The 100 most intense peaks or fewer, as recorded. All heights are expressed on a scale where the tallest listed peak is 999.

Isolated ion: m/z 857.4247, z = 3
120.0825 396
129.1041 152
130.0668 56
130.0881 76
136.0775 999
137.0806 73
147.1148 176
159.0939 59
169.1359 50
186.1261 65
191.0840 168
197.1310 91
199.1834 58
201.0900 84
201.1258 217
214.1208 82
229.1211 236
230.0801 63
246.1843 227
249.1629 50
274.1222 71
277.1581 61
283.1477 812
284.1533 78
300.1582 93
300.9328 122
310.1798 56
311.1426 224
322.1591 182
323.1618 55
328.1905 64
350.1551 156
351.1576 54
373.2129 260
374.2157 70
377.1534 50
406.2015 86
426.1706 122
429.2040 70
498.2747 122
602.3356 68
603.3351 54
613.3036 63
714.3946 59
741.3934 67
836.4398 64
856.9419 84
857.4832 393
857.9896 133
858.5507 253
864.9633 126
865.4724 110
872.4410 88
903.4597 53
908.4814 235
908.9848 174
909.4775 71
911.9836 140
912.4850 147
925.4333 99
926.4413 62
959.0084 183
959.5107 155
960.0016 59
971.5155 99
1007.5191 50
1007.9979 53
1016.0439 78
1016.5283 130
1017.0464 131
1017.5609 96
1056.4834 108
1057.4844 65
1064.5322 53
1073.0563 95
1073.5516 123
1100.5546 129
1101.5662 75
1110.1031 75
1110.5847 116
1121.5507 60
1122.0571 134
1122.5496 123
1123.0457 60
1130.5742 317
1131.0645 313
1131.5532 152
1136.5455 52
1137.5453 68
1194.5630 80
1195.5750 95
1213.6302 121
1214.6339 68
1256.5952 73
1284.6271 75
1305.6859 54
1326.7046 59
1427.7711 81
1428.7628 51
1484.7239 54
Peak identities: y1 +K 147.1148, y2 +V 246.1843, y4 +HD 498.2747, y5 +D 613.3036, y6 +K 741.3934, y7 +M 872.4410, y8 +V 971.5155, y9 +E 1100.5546, y10 +L 1213.6302, y11 +L 1326.7046, y12 +T 1427.7711, y12++ 714.3946, y14++ +MI 836.4398, y15++ +G 864.9633, y16++ +S 908.4814, y17++ +T 959.0084, y18++ +N 1016.0439, y19++ +N 1073.0563, y20++ +D 1130.5742, b2 +YF 311.1426, b3 +D 426.1706, y1-H2O 129.1041, y1-NH3 130.0881, y19-NH3++ 1064.5322, y20-H2O++ 1121.5507, y20-NH3++ 1122.0571, y21-NH3++ 1195.5750, a2 283.1477, int. EV-CO 201.1258, int. EV 229.1211, int. DN 230.0801, int. FDN 377.1534, immonium F 120.0825, immonium Y 136.0775, immonium Y 13C 137.0806, a2 13C 284.1533, y15++ 13C 865.4724, y16++ 13C 908.9848, y17++ 13C 959.5107, y19++ 13C 1073.5516, y9 13C 1101.5662, y20-NH3++ 13C 1122.5496, y20-NH3++ 13C2 1123.0457, y10 13C 1214.6339, y12 13C 1428.7628
Top hit: YFDNNTSGMITLLEVMKDHDVK [99%]
Explained intensity: 56% | Bond coverage: 18 of 21

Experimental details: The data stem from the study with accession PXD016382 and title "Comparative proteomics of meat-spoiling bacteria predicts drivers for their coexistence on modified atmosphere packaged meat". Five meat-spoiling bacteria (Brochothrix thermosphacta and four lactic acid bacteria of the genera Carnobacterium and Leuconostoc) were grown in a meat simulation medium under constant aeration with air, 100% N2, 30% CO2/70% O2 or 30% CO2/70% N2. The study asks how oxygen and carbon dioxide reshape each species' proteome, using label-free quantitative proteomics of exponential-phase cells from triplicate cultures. Sample conditions: material: bacterial cells; medium: meat simulation medium; time: exponential growth phase. Cleavage enzyme: trypsin. MS/MS on Q Exactive HF-X, fragmentation by HCD.